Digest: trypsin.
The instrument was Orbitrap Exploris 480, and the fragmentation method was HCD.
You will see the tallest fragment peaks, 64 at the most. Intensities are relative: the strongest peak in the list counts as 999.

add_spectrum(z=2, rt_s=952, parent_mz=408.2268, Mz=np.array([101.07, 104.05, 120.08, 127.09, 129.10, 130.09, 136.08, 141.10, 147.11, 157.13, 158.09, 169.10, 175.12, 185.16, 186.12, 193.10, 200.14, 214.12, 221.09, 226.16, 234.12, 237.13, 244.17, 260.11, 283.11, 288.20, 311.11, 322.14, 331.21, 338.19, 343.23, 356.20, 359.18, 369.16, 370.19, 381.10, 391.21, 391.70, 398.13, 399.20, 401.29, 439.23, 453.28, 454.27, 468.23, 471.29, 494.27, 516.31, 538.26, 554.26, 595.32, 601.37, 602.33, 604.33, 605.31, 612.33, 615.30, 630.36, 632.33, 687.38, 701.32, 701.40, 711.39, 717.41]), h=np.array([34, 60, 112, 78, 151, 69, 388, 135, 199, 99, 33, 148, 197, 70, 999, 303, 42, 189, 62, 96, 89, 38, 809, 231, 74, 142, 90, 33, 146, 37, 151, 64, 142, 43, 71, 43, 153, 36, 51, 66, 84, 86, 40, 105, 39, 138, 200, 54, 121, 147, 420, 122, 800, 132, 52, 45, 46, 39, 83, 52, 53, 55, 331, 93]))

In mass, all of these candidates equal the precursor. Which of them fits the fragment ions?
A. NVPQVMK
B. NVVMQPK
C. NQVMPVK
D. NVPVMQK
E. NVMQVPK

NVMQVPK, listed as E. Matched b and y fragment ions: 5 for A, 5 for B, 3 for C, 4 for D and 7 for E.

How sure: very strong, 99%
Fragment matches:
- 101.07: imm Q
- 104.05: imm M
- 129.10: y1-H2O
- 130.09: y1-NH3
- 147.11: y1
- 186.12: a2
- 214.12: b2
- 226.16: y2-H2O
- 244.17: y2
- 343.23: y3
- 359.18: int. VMQ
- 453.28: y4-H2O
- 454.27: y4-NH3
- 471.29: y4
- 602.33: y5
- 701.40: y6
Probably mixed in: GYTYGVR, charge 2, m/z 408.21; its peaks: y1 175.12, b2 221.09, b3 322.14, y3 331.21, y4 494.27, y5 595.32